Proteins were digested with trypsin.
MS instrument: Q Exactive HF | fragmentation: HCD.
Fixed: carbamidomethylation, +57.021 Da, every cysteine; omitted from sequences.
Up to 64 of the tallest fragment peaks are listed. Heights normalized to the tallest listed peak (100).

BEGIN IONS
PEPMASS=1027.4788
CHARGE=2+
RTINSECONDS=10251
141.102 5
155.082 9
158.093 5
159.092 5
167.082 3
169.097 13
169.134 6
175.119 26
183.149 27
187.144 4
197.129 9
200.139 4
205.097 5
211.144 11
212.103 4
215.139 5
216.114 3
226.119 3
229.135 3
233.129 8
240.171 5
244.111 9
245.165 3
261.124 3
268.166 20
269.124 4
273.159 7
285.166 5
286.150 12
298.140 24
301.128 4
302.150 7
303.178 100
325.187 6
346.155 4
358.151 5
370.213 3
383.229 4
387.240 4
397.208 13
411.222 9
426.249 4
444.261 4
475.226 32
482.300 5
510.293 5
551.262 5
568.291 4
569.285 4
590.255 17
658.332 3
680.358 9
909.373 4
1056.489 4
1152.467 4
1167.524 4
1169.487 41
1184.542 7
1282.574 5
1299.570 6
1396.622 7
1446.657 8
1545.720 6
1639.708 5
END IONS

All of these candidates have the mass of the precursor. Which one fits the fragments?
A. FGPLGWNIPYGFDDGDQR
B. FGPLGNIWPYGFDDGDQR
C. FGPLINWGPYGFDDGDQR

(A)

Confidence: high, 99%
Annotation:
155.082	int(GP)
158.093	y_1-17
159.092	Imm-W
175.119	y_1
183.149	int(PL-28)
205.097	b_2
211.144	int(PL)
216.114	int(GW-28)
233.129	int(PY-28)
244.111	int(GW)
261.124	int(PY)
268.166	int(GPL)
285.166	y_2-18
286.150	y_2-17
301.128	int(WN)
302.150	b_3
303.178	y_2
325.187	int(NIP)
358.151	int(GWN)
475.226	y_4
568.291	int(PLGWN)
590.255	y_5
658.332	b_6
909.373	y_8
1152.467	y_10-17
1169.487	y_10
1282.574	y_11
1396.622	y_12
1639.708	y_14